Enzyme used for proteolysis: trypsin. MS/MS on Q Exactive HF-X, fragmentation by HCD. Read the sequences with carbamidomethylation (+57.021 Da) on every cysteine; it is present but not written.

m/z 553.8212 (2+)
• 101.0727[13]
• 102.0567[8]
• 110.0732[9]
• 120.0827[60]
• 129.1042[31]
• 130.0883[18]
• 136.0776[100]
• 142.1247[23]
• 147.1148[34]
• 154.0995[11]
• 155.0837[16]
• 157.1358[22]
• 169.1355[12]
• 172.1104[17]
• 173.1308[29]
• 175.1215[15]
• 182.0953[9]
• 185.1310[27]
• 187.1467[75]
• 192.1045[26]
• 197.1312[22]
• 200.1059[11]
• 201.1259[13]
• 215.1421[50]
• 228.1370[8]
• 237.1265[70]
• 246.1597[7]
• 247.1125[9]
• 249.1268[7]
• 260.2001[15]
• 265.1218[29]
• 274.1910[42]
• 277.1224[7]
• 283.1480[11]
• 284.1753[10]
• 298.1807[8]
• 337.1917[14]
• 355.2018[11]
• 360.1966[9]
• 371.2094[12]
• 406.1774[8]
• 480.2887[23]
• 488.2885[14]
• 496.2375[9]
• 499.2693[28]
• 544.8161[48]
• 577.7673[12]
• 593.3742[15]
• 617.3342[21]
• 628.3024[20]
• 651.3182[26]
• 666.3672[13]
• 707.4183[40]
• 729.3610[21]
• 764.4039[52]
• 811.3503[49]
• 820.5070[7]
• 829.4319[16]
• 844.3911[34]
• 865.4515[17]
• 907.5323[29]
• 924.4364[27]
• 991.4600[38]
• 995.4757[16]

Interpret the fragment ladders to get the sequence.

In neutral form, the 2+ precursor at m/z 553.8212 has a mass of 1105.628 Da.

In the y series, reading runs from the C-terminus and begins at water plus a proton (19.018):
y1 147.1148: +128.0970 = K
y2 260.2001: +113.0853 = L/I
y4 480.2887: +220.0886 = a gap, perhaps G + Y
y5 593.3742: +113.0855 = L/I
y6 707.4183: +114.0441 = N
y7 820.5070: +113.0887 = L/I
y8 907.5323: +87.0253 = S
Final y -> MH+: 199.10 = a gap, perhaps A + Q

So far the sequence reads [199.10]SLNL[220.0886]LK, with masses in place of the unread parts. Each L may be isoleucine.

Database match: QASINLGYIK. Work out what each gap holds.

QA accounts for the 199.10 gap (calc. 199.096).
GY accounts for the 220.0886 gap (calc. 220.085).
The peptide's calculated mass is 1105.613 Da.

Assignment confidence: confident
Peak labels:
101.0727,a1
129.1042,y1-H2O
130.0883,y1-NH3
136.0776,Imm-Y
147.1148,y1
172.1104,a2
182.0953,b2-H2O
200.1059,b2
260.2001,y2
480.2887,y4
544.8161,p-H2O²⁺
593.3742,y5
666.3672,b7-H2O
707.4183,y6
820.5070,y7
829.4319,b8-H2O
907.5323,y8
Likely co-fragmented peptide: IAICFEEAR/2 at m/z 554.78, with y1 175.1215, b2 185.1310, y2 246.1597, y5 651.3182, y6 811.3503, y7 924.4364, y8 995.4757